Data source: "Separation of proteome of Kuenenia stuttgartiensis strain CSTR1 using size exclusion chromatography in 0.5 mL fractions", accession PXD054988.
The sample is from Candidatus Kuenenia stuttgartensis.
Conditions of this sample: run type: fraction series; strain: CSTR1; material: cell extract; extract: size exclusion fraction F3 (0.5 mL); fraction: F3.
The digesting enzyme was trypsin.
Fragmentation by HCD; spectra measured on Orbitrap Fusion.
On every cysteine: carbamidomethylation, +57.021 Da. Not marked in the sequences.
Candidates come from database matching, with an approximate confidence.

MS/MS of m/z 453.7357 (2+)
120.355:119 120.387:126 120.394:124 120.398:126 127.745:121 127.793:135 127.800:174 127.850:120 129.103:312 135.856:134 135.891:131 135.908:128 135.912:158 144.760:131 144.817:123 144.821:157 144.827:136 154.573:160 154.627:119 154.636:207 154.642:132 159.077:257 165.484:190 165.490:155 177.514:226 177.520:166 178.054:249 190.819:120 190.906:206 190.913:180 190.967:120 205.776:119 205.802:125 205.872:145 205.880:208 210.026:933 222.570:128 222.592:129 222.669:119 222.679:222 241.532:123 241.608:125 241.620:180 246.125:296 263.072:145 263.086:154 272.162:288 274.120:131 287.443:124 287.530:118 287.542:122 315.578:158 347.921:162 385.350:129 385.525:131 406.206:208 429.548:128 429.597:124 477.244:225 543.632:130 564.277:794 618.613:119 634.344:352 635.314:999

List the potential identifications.
* TGLASAGSSR [99%]

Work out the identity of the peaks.
- 159.08: b2
- 272.16: b3
- 406.21: y4
- 477.24: y5
- 564.28: y6
- 635.31: y7

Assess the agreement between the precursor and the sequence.
Computed m/z 453.7356, giving +0.2 ppm error.

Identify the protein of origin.
S-layer protein (KsCSTR_09970, A0A6G7GLF5, Kuenenia stuttgartiensis), residues 244 to 253.

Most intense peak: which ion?
That peak, m/z 635.314, is y7: the last 7 residues (ASAGSSR), charge 1+.

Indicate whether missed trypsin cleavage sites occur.
The peptide contains none.